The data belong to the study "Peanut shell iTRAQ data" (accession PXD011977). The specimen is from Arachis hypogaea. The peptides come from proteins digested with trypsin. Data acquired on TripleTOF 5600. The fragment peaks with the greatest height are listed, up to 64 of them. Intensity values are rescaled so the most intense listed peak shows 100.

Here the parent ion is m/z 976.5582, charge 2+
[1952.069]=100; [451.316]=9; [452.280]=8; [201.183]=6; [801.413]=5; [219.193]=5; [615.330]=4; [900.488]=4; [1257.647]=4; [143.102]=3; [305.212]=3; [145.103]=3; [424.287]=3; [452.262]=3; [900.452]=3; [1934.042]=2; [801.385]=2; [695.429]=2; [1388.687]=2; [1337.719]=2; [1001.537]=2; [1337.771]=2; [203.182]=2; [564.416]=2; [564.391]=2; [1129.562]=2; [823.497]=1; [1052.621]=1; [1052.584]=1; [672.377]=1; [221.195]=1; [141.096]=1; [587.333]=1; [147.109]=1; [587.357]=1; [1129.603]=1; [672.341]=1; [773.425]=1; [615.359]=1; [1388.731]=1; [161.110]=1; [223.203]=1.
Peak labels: 305.21 whole tag, 424.29 a1, 451.32 y1, 452.28 b1, 587.36 a2, 672.38 b3, 695.43 y3, 801.41 b4, 823.50 y4, 900.49 b5, 1001.54 b6, 1052.62 y6, 1129.60 b7, 1257.65 b8, 1337.72 y9, 1388.69 b9
ID: [iTRAQ8plex]-FYGEVTQQMLK[iTRAQ8plex]
Estimated confidence: very high, 99%
Close rivals: none
PTMs: an iTRAQ 8-plex tag on the N-terminus and an iTRAQ 8-plex tag on K11 | Elemental formula: C75[13C]14H142N20[15N]2O24S | Calculated mass: 1951.0698 Da | Precursor mass error: +16.4 ppm | Matched intensity: 25% | Bond coverage: 10 of 10 | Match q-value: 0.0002 | Species: Arachis hypogaea | Order taken from the database: none